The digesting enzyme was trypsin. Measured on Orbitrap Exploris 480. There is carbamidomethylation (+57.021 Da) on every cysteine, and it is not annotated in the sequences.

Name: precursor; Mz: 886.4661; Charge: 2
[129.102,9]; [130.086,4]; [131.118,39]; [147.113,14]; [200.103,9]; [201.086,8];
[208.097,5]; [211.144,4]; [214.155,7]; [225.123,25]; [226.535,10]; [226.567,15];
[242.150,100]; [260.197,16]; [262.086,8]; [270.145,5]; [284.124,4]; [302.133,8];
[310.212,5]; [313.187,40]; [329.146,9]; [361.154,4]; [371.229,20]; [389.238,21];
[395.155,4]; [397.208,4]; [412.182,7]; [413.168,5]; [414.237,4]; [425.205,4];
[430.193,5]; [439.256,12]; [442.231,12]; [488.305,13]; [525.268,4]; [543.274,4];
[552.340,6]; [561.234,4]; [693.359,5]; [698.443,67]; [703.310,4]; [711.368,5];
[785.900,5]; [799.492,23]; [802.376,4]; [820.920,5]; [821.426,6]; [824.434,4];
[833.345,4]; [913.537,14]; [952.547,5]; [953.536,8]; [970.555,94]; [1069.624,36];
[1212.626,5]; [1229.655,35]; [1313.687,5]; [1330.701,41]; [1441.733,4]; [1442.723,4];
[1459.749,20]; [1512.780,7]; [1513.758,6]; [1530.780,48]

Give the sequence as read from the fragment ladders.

Neutral precursor mass: 1770.918 Da, from m/z 886.4661 at charge 2+.

y ladder, starting at 19.018 for water plus a proton, read from the C-terminus:
y1 147.113: +128.095 = K
y2 260.197: +113.084 = L/I
y3 389.238: +129.041 = E
y4 488.305: +99.067 = V
y6 698.443: +210.138 = a mass that would fit L/I + P
y7 799.492: +101.049 = T
y8 913.537: +114.045 = N
y9 970.555: +57.018 = G
y10 1069.624: +99.069 = V
y11 1229.655: +160.031 = C(+57.02)
y12 1330.701: +101.046 = T
y13 1459.749: +129.048 = E
y14 1530.780: +71.031 = A
Intact peptide (MH+) less the final y ion: 241.14 = a mass that would fit L/I + Q

b series read N-terminus first; origin at a proton (1.007):
b2 242.150: +241.143 = a mass that would fit L/I + Q
b3 313.187: +71.037 = A
b4 442.231: +129.044 = E
b5 543.274: +101.043 = T
b6 703.310: +160.036 = C(+57.02)
b7 802.376: +99.066 = V

Together the steps give (241.143 Da)AETCVGNT(210.138 Da)VELK, with each open stretch written as its mass. I and L are not distinguished.

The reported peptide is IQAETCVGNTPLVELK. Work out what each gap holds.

IQ accounts for the 241.143 gap (calc. 241.143).
PL accounts for the 210.138 gap (calc. 210.137).
Whole peptide: calculated 1770.919 Da, measured 1770.918.

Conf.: 0.99
Labelled peaks:
b2+: 242.150
y9+: 970.555
y6+: 698.443
y14+: 1530.780
y12+: 1330.701
b3+: 313.187
y10+: 1069.624
y11+: 1229.655
b2-NH3+: 225.123
y7+: 799.492
y3+: 389.238
y13+: 1459.749
y3-H2O+: 371.229
y2+: 260.197
y8+: 913.537
y1+: 147.113
y4+: 488.305
internal PLVE: 439.256
b4+: 442.231
internal QA: 200.103
internal QAE: 329.146
y1-H2O+: 129.102
y9-NH3+: 953.536
internal AE: 201.086
internal TC: 262.086
internal AET: 302.133
y14-H2O+: 1512.780
a2+: 214.155
internal PLVEL: 552.340
y14-NH3+: 1513.758
y15-H2O++ 13C: 821.426
y15-H2O++: 820.920
y9-H2O+: 952.547
internal QAET: 430.193
internal PLV: 310.212
y11-NH3+: 1212.626
y12-NH3+: 1313.687
y13-NH3+: 1442.723
internal PL: 211.144
internal AET-H2O: 284.124
b5-H2O+: 525.268
b6+: 703.310
y13-H2O+: 1441.733
y1-NH3+: 130.086
b5+: 543.274
internal TCV: 361.154
b7+: 802.376
b4-NH3+: 425.205
a4+: 414.237